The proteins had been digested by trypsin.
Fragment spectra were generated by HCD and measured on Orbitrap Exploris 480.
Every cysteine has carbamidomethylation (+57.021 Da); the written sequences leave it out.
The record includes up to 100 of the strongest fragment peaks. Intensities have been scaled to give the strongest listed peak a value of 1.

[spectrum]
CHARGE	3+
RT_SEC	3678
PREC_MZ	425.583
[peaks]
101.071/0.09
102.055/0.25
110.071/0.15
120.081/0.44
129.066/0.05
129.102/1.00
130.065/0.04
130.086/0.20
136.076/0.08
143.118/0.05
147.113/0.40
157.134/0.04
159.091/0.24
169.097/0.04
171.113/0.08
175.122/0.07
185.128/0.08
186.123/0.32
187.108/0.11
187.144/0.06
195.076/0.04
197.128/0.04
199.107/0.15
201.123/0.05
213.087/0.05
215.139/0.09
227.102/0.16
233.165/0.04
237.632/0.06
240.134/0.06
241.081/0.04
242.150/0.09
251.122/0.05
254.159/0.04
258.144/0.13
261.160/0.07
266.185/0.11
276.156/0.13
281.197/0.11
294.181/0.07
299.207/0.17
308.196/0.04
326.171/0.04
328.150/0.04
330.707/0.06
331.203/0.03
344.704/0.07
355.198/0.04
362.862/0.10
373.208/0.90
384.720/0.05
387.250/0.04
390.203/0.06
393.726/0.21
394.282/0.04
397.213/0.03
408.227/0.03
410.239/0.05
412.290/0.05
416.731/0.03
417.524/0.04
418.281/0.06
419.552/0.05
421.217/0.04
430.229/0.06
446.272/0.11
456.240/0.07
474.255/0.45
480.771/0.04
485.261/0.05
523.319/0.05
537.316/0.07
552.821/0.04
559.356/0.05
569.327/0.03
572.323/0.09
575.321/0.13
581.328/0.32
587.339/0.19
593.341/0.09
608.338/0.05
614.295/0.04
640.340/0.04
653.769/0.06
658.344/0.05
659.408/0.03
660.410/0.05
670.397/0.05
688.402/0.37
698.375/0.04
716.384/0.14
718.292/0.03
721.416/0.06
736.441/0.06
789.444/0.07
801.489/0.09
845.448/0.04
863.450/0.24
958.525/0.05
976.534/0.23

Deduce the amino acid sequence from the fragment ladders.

The precursor's neutral mass is 1273.727 Da, given m/z 425.583 and charge 3+.

y series, read from the C-terminus, beginning at water plus a proton (19.018):
y1 147.113: +128.095 = K
y2 276.156: +129.043 = E
y3 373.208: +97.052 = P
y4 474.255: +101.047 = T
y5 587.339: +113.084 = L/I
y6 716.384: +129.045 = E
y7 863.450: +147.066 = F
y8 976.534: +113.084 = L/I
Mass difference, last y ion to MH+: 298.20 = unidentified residues

b-ion ladder, read starting at the N-terminus, from a single proton (1.007):
b2 171.113: +170.106 = a mass that would fit A + V, or G + L/I
b3 299.207: +128.094 = K
b4 412.290: +113.083 = L/I
b5 559.356: +147.066 = F
b6 688.402: +129.046 = E
b7 801.489: +113.087 = L/I

That gives {170.106}KLFELTPEK; these steps do not settle the rest. L is written for L/I.

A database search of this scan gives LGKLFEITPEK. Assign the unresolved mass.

170.106 Da is LG, whose residues add up to 170.106.
Calculated mass 1273.728 Da; observed 1273.727 Da.

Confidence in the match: very strong, 99%
Fragment annotation: 129.10 -> y1-H2O, 373.21 -> y3, 474.26 -> y4, 120.08 -> immonium F, 147.11 -> y1, 688.40 -> b6, 581.33 -> y10^2, 186.12 -> int(GK), 102.06 -> immonium E, 863.45 -> y7, 976.53 -> y8, 130.09 -> y1-NH3, 587.34 -> y5, 299.21 -> b3, 227.10 -> int(PE), 199.11 -> int(TP), 716.38 -> y6, 276.16 -> y2, 258.14 -> y2-H2O, 446.27 -> int(GKLF), 281.20 -> b3-H2O, 187.11 -> y3^2, 801.49 -> b7, 572.32 -> y10-H2O^2, 215.14 -> int(IT), 171.11 -> b2, 261.16 -> int(LF), 344.70 -> b6^2, 456.24 -> y4-H2O, 237.63 -> y4^2, 390.20 -> int(LFE), 187.14 -> int(IT-CO), 670.40 -> b6-H2O, 660.41 -> a6, 559.36 -> b5, 958.53 -> y8-H2O, 143.12 -> a2, 412.29 -> b4, 197.13 -> int(IT-H2O), 233.17 -> int(LF-CO), 328.15 -> int(TPE), 394.28 -> b4-H2O, 355.20 -> y3-H2O, 552.82 -> y9^2, 698.38 -> y6-H2O, 569.33 -> y5-H2O